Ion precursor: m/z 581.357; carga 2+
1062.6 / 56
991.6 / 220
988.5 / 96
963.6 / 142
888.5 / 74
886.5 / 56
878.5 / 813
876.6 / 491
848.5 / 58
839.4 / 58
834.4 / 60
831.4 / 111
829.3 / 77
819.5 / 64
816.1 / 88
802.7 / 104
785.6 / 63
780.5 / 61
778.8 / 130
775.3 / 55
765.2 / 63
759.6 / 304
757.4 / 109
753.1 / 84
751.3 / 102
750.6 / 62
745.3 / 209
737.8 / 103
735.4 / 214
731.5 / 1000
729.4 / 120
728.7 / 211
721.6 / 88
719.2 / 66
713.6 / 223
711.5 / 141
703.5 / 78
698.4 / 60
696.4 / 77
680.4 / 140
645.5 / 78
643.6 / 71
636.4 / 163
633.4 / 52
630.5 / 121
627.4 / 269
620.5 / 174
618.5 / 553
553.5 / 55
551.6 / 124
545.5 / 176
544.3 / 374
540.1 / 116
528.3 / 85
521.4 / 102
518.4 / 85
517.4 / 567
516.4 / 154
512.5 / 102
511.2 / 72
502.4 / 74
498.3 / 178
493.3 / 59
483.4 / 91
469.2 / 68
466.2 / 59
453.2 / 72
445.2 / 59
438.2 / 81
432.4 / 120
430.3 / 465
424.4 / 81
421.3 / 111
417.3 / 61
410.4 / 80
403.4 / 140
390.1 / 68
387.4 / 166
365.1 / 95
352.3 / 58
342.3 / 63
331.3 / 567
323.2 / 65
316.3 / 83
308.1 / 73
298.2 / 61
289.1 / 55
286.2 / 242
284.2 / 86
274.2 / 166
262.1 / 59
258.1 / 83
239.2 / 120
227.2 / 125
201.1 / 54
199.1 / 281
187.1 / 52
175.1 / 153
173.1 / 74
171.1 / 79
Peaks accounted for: y1 +R (175.1), y2 +V (274.2), y3 +G (331.3), y4 +V (430.3), y5 +S (517.4), y6 +T (618.5), y7 +L (731.5), y8 +F (878.5), y9 +L (991.6), y10 +A (1062.6), b2 +VA (171.1), b3 +L (284.2), b5 +FL (544.3), b6 +T (645.5), b8 +SV (831.4), b9 +G (888.5), b6-18 (627.4), a5 (516.4), y5 M+1 (518.4), b5 M+1 (545.5)
Proposed peptides: {"VALFLTSVGVR": "99%"}
Modified residues: none; Elemental formula: C54H92N14O14

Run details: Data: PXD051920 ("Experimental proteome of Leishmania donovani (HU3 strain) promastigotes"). The sample originates from Leishmania donovani. Deep proteome profiling of Leishmania donovani HU3 promastigotes used for proteogenomic re-annotation of the genome, including new protein-coding genes, N-terminal extensions and post-translational modifications. A single cultured sample was digested by different procedures (S-Trap or in-gel, trypsin or chymotrypsin) and analysed by LC-MS/MS; there are no experimental groups. Protein cleavage by trypsin. Mass spectrometer used: LTQ Orbitrap Velos. Fragment tolerance: 0.5 m/z.